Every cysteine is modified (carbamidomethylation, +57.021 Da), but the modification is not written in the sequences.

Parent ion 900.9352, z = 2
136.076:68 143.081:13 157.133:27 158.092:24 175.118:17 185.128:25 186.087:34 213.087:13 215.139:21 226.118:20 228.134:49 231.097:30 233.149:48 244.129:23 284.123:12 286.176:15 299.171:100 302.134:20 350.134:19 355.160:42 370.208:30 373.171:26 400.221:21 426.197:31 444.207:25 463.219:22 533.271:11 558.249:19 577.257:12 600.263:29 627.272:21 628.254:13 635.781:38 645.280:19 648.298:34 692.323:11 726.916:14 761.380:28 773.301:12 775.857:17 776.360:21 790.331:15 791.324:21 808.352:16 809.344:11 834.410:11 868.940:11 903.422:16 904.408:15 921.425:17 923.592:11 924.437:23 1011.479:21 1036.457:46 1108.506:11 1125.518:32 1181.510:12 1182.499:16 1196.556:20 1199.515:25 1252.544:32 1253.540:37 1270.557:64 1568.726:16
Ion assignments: {"immonium Y": 136.076, "b2": 143.081, "internal AI-CO": 157.133, "internal AN-CO": 158.092, "internal AI": 185.128, "internal AN": 186.087, "internal TE-H2O": 213.087, "y2-H2O": 215.139, "b3-H2O": 226.118, "internal IN": 228.134, "internal TE": 231.097, "y2": 233.149, "b3": 244.129, "internal ATE-H2O": 284.123, "y3-H2O": 286.176, "internal AIN": 299.171, "internal ATE": 302.134, "internal DYA": 350.134, "b4-H2O": 355.160, "internal AINA": 370.208, "b4": 373.171, "y4-H2O": 400.221, "b5-H2O": 426.197, "b5": 444.207, "internal IDYA": 463.219, "b6": 558.249, "b7-H2O": 627.272, "b7-NH3": 628.254, "b7": 645.280, "b8-H2O": 790.331, "b8-NH3": 791.324, "b8": 808.352, "b9-H2O": 903.422, "b9-NH3": 904.408, "b9": 921.425, "b10": 1036.457, "b11-H2O": 1181.510, "b11-NH3": 1182.499, "b11": 1199.515, "b12-H2O": 1252.544, "b12-NH3": 1253.540, "b12": 1270.557, "b15": 1568.726}
Putative peptide: AATEANSYIDYAINALT, probability 99%
Elemental formula: C79H121N19O29
Monoisotopic mass: 1799.8578 Da
Mass error: -1.1 ppm
Matched intensity: 75%
Backbone bonds with an ion: 12 of 16
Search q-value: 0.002
Measured neutral mass: 1799.856 Da
Termini: one end was not made by the enzyme

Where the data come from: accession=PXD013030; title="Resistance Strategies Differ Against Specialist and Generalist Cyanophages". Experimental condition: organism: Synechococcus; treatment: uninfected. The peptides result from digestion with trypsin. MS instrument: Q Exactive | fragmentation: HCD.